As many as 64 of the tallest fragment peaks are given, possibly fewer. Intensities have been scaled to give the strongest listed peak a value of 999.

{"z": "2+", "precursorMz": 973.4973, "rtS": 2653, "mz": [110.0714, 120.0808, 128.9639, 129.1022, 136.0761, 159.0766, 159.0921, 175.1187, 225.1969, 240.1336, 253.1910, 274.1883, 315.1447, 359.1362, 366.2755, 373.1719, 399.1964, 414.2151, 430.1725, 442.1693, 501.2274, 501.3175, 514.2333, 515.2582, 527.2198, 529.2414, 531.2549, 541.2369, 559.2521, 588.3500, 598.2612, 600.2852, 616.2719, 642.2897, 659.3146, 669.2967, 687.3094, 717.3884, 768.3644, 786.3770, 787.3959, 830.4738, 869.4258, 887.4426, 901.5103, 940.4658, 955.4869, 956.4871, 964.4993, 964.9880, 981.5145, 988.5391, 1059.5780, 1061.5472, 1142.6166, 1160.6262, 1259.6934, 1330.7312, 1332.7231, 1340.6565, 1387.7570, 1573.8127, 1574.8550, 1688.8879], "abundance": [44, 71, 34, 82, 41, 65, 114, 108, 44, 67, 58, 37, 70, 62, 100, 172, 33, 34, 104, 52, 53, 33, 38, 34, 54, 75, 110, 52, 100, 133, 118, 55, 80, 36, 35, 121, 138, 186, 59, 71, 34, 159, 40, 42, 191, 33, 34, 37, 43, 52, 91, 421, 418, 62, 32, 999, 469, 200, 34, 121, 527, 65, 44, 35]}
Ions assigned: 1160.6262 [y11], 1387.7570 [y14], 1259.6934 [y12], 988.5391 [y9], 1059.5780 [y10], 1330.7312 [y13], 901.5103 [y8], 717.3884 [y6], 373.1719 [b4], 830.4738 [y7], 687.3094 [b7], 588.3500 [y5], 1340.6565 [b14-H2O], 669.2967 [b7-H2O], 598.2612 [b6-H2O], 159.0921 [imm W], 531.2549 [a5], 175.1187 [y1], 430.1725 [internal-DWGA], 559.2521 [b5], 616.2719 [b6], 786.3770 [b8], 315.1447 [internal-WGA], 240.1336 [b3-H2O], 159.0766 [b2], 359.1362 [internal-DWG], 768.3644 [b8-H2O], 541.2369 [b5-H2O], 964.9880 [parent-NH3++], 964.4993 [parent-H2O++], 274.1883 [y2], 659.3146 [a7], 414.2151 [internal-WGAV], 501.3175 [y4], 1142.6166 [y11-H2O]
Matches:
1. ASVDWGAVTASAIESNIVR - highly likely, 90%
Mods: none | Formula: C84H136N24O29 | Mass error: -5.4 ppm | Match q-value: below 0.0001 | From protein: Chorismate synthase (aroC, B2UNJ5) | Position in protein: 165-183

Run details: In terms of species, the sample is from Akkermansia muciniphila ATCC BAA-835. Experimental condition: strain: MucT (ATCC BAA-835); material: cells; medium: basal medium; treatment: vehicle control; time: 21 h. Digestion enzyme: trypsin. Note that the data were acquired on Orbitrap Exploris 480 with HCD fragmentation.